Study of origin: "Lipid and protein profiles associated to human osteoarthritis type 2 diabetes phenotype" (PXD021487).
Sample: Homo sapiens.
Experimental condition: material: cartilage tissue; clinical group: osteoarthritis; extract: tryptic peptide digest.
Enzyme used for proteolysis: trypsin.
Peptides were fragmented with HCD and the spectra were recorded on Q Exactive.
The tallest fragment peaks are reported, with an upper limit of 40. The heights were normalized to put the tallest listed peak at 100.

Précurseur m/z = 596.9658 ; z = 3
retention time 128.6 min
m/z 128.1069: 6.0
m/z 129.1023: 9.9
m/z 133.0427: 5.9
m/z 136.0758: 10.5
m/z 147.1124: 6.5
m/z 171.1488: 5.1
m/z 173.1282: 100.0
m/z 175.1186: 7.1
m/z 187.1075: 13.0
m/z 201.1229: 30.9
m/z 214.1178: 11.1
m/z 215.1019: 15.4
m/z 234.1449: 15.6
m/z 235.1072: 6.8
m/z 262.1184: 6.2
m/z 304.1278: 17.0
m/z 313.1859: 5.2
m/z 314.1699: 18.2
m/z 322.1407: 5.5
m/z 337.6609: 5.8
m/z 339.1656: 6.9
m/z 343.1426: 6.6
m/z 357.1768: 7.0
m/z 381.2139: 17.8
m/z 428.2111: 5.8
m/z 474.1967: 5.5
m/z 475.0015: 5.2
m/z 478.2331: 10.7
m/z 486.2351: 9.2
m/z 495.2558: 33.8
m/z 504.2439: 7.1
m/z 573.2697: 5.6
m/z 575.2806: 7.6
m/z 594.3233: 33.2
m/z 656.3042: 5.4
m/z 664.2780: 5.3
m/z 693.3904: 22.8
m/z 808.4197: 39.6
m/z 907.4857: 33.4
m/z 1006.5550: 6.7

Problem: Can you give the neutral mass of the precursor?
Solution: Mass (neutral) 1787.876 Da, computed as (m/z − 1.00728) × 3.

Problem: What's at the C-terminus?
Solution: Lysine, written K.

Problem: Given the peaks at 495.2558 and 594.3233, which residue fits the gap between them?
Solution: Subtraction gives 99.0675, which matches the residue mass of valine (V) (99.0684).

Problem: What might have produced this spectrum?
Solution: SISSFC[Carbamidomethyl]TVVDVVNFSK - high

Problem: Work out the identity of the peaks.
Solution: 129.1023: y(1)-H2O, 133.0427: immonium C(cam), 147.1124: y(1), 173.1282: a(2), 187.1075: internal VD-CO, 201.1229: b(2), 214.1178: internal VN, 215.1019: internal VD, 234.1449: y(2), 235.1072: internal SF, 262.1184: internal NF, 304.1278: internal SSF-H2O, 313.1859: internal VVN, 314.1699: internal VVD, 322.1407: internal SSF, 357.1768: b(4)-H2O, 381.2139: y(3), 428.2111: internal DVVN, 478.2331: y(4)-NH3, 495.2558: y(4), 504.2439: b(5)-H2O, 594.3233: y(5), 664.2780: b(6)-H2O, 693.3904: y(6), 808.4197: y(7), 907.4857: y(8), 1006.5550: y(9)

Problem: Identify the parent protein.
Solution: Fibromodulin (FMOD, Q06828), residues 329 to 344.